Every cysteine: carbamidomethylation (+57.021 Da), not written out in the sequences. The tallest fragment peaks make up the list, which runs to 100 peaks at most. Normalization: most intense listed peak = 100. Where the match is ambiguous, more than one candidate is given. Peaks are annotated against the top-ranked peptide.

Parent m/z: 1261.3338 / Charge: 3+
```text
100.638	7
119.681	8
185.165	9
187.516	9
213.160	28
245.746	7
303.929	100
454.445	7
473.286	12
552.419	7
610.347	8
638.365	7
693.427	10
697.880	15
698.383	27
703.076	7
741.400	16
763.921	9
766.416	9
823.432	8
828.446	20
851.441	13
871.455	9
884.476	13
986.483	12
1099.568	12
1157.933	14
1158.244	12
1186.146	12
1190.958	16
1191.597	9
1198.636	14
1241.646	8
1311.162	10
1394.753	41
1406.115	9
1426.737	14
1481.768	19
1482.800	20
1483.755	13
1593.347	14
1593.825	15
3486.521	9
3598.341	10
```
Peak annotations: 473.286 y(4) | 610.347 y(5) +H | 871.455 y(7) +NF | 986.483 y(8) +D | 1099.568 y(9) +I | 1198.636 y(10) +V | 1394.753 y(12) +PV | 697.880 y(12)^2 | 1481.768 y(13) +S | 741.400 y(13)^2 | 851.441 y(15)^2 +GY | 1482.800 y(27)^2 | 213.160 b(2) +VL | 884.476 b(18)^2 | 185.165 a(2)
ID: VLVTGGAGYIGSHTVLELLEAGYSPVVIDNFHNAIR
Estimated probability: 90%
Runners-up: none in contention
Mods: none | Chemical formula: C172H269N45O51 | Theoretical neutral mass: 3780.9839 Da | Precursor error: -1.1 ppm | Explained intensity: 37% | Cleavages seen: 12 of 35

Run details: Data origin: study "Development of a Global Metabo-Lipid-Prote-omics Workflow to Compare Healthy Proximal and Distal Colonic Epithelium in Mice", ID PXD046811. Source organism: Mus musculus. Sample details: genotype: wild type; health: healthy. The proteins underwent trypsin digestion. Which instrument and fragmentation? Q Exactive HF-X and HCD.